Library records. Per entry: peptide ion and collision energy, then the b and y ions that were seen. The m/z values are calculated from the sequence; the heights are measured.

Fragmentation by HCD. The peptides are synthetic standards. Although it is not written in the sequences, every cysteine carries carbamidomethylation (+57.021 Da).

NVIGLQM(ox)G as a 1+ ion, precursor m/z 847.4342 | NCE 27
351.133,100 = y3
634.323,83 = y6
384.224,61 = b4
521.239,55 = y5
214.119,44 = b2
223.075,38 = y2
497.308,36 = b5
327.203,29 = b3
464.217,22 = y4
625.367,22 = b6
772.402,17 = b7
733.391,5 = y7

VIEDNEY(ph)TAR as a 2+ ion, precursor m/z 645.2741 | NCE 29
1077.388,100 = y8
948.346,58 = y7
213.160,47 = b2
833.319,25 = y6
590.233,19 = y4
595.740,11 = y9++
719.276,11 = y5
347.204,9 = y3
539.198,8 = y8++
1190.473,8 = y9
175.119,5 = y1
342.202,5 = b3
246.156,4 = y2
417.163,3 = y6++
457.229,3 = b4
474.677,2 = y7++

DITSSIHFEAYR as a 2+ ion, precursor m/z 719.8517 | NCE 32
822.389,100 = y6
685.330,67 = y5
229.118,58 = b2
605.796,57 = y10++
411.698,47 = y6++
1210.585,46 = y10
1109.537,43 = y9
1022.505,30 = y8
330.166,27 = b3
538.262,27 = y4
555.272,26 = y9++
935.473,26 = y7
409.219,25 = y3
175.119,16 = y1
511.756,13 = y8++
338.182,9 = y2
754.373,8 = b7
662.338,7 = y11++
504.230,4 = b5
901.441,3 = b8
1030.484,3 = b9
417.198,2 = b4
1101.521,2 = b10

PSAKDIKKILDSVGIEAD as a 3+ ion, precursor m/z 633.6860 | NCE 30
726.925,100 = b14++
847.988,87 = b16++
783.467,86 = b15++
205.082,72 = y2
134.045,68 = y1
698.414,24 = b13++
883.507,13 = b17++
499.251,10 = b5
612.335,10 = b6
740.430,10 = b7
334.124,9 = y3
185.092,8 = b2
256.129,7 = b3
384.224,7 = b4
648.880,6 = b12++
605.364,5 = b11++
547.850,4 = b10++
1094.693,3 = b10

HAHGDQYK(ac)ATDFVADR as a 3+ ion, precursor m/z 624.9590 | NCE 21
490.223,100 = b8++
525.741,57 = b9++
894.432,51 = y8
823.394,41 = y7
633.779,31 = b11++
722.347,23 = y6
607.320,21 = y5
576.265,19 = b10++
361.183,13 = y3
460.251,11 = y4
707.313,11 = b12++
532.772,10 = y9++
809.333,10 = b7
756.847,9 = b13++
1064.537,9 = y9
405.170,8 = b7++
646.269,8 = b6
614.304,7 = y10++
412.201,6 = y7++
979.438,5 = b8
1050.475,5 = b9
323.638,4 = b6++
290.146,3 = y2
447.719,3 = y8++
518.211,3 = b5
792.365,3 = b14++
175.119,2 = y1
678.333,2 = y11++
849.879,2 = b15++
304.164,1 = y5++
832.887,1 = y14++

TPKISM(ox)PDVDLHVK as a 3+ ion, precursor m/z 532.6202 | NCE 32
611.351,100 = y5
710.420,97 = y6
922.499,96 = y8
674.354,70 = b6
461.753,61 = y8++
496.324,52 = y4
443.721,48 = b8++
825.446,45 = y7
147.113,31 = y1
383.240,30 = y3
337.681,28 = b6++
246.181,24 = y2
527.319,21 = b5
306.179,20 = y5++
199.108,18 = b2
886.434,15 = b8
327.203,14 = b3
747.903,13 = y13++
440.287,11 = b4
699.376,6 = y12++
355.713,4 = y6++
550.768,4 = b10++
635.329,4 = y11++
1213.613,4 = b11

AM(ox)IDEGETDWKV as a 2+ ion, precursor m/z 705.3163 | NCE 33
219.080,100 = b2
1191.553,52 = y10
1078.469,49 = y9
246.181,32 = y2
432.261,30 = y3
834.399,23 = y7
963.442,19 = y8
648.335,11 = y5
332.164,8 = b3
547.287,8 = y4
447.191,6 = b4
777.378,3 = y6
576.233,2 = b5
669.798,2 = y11++
762.297,2 = b7
978.372,2 = b9

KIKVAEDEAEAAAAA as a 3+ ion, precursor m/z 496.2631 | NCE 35
592.812,100 = b11++
557.293,89 = b10++
161.092,88 = y2
492.772,41 = b9++
628.330,28 = b12++
984.536,13 = b9
242.186,12 = b2
540.387,12 = b5
457.253,11 = b8++
669.429,9 = b6
913.499,8 = b8
469.350,7 = b4
663.849,7 = b13++
784.456,7 = b7
232.129,6 = y3
392.732,6 = b7++
1113.579,6 = b10
1184.616,5 = b11
1255.653,2 = b12